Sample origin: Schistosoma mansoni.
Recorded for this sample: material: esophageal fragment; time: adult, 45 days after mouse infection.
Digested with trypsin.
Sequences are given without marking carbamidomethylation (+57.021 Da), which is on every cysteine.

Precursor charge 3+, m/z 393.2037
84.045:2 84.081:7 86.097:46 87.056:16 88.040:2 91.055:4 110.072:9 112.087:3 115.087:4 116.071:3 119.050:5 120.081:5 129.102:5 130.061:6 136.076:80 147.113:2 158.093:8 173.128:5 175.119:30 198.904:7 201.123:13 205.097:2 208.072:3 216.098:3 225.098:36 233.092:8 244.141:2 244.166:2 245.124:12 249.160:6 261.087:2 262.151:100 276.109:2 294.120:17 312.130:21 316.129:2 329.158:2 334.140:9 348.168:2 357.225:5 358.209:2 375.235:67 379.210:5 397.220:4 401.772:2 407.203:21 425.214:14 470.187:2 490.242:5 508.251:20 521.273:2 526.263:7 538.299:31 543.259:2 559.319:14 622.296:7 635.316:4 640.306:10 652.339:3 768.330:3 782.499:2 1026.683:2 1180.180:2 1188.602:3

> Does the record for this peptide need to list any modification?
Modifications to report: none.

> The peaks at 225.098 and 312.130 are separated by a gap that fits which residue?
With a residue mass of 87.032, serine (S) matches the gap of 87.032.

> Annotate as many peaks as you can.
86.10,Imm-L/I
87.06,Imm-N
110.07,Imm-H
112.09,Imm-R-17
136.08,Imm-Y
158.09,y1-17
173.13,int SI-28
175.12,y1
201.12,int SI
216.10,int TN
225.10,b2
244.14,y2-18
245.12,y2-17
262.15,y2
294.12,b3-18
312.13,b3
357.23,y3-18
358.21,y3-17
375.24,y3
397.22,a4
407.20,b4-18
425.21,b4
508.25,b5-18
521.27,y4-17
526.26,b5
538.30,y4
622.30,b6-18
635.32,y5-17
640.31,b6
652.34,y5

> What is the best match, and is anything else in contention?
SHSITNYLSR
Conf.: 99%

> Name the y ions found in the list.
y1, y2, y3, y4 and y5.